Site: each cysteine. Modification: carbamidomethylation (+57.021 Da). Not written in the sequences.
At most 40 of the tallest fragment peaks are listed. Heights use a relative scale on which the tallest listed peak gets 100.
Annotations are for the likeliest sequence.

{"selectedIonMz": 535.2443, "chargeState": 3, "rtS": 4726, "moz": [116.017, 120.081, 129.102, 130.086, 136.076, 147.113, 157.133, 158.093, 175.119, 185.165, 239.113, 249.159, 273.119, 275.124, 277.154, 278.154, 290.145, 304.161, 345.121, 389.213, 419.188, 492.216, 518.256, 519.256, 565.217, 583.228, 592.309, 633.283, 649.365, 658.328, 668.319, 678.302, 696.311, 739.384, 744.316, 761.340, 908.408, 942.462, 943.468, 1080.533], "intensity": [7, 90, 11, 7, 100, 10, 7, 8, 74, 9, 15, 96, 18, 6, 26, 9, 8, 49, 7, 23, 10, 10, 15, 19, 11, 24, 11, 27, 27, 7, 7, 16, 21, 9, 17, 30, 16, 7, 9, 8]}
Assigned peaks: 175.119 [y1 +R], 304.161 [y2 +E], 419.188 [y3 +D], 518.256 [y4 +V], 633.283 [y5 +D], 761.340 [y6 +Q], 908.408 [y7 +F], 239.113 [b2 +HT], 583.228 [b5 +PSC], 696.311 [b6 +L], 158.093 [y1-NH3], 744.316 [y6-NH3], 565.217 [b5-H2O], 678.302 [b6-H2O], 668.319 [a6], 345.121 [internal-PSC], 120.081 [imm. F]
Proposed peptide: HTPSCLFQDVDER (near certain)
Molecular formula: C67H102N20O24S | Theoretical neutral mass: 1602.7097 Da | Precursor error: +0.9 ppm | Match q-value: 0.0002 | Organism: Mus musculus | Stretches of unproven order: H1-T2, P3-C5

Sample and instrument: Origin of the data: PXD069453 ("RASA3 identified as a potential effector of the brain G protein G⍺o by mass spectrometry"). Sample source (organism): Mus musculus. Sample details: material: whole brain lysate immunoprecipitate; treatment: control IgG IP; extract: gel plug in-gel tryptic digest. Protease used: trypsin. Spectra from Q Exactive Plus, fragmentation method HCD.